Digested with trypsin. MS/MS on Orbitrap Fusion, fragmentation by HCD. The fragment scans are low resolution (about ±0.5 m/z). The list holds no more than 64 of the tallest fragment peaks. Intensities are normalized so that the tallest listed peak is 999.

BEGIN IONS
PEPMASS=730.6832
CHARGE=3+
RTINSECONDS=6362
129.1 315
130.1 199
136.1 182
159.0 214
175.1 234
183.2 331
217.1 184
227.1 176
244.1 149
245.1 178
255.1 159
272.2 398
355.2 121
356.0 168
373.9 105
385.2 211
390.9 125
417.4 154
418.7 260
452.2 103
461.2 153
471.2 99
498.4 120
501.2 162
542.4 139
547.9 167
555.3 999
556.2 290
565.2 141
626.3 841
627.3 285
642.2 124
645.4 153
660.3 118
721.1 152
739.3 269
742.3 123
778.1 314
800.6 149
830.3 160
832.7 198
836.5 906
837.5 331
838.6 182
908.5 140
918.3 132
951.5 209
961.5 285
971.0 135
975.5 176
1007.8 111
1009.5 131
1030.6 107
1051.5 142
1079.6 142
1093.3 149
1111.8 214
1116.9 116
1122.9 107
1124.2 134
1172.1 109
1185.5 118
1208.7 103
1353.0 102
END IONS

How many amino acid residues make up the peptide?
Number of residues: 19.

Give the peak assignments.
272.2 (y2 +PR), 385.2 (y3 +I), 498.4 (y4 +I), 555.3 (y5 +G), 626.3 (y6 +A), 739.3 (y7 +L), 836.5 (y8 +P), 951.5 (y9 +D), 1079.6 (y10 +Q), 1208.7 (y11 +E), 255.1 (y2-NH3), 778.1 (b7-H2O), 175.1 (y1 or b2), 159.0 (imm W), 627.3 (y6 iso1), 837.5 (y8 iso1)

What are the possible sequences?
SSDEEFTWEQDPLAGIIPR
Certainty: 99%

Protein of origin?
Kinesin-like protein KIF11-A (kif11-a, Q91783), residues 120 to 138 (not unique: other genes encoding it, 6).

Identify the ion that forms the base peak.
Identity of m/z 555.3: y5 - the last 5 residues (GIIPR), charge 1+.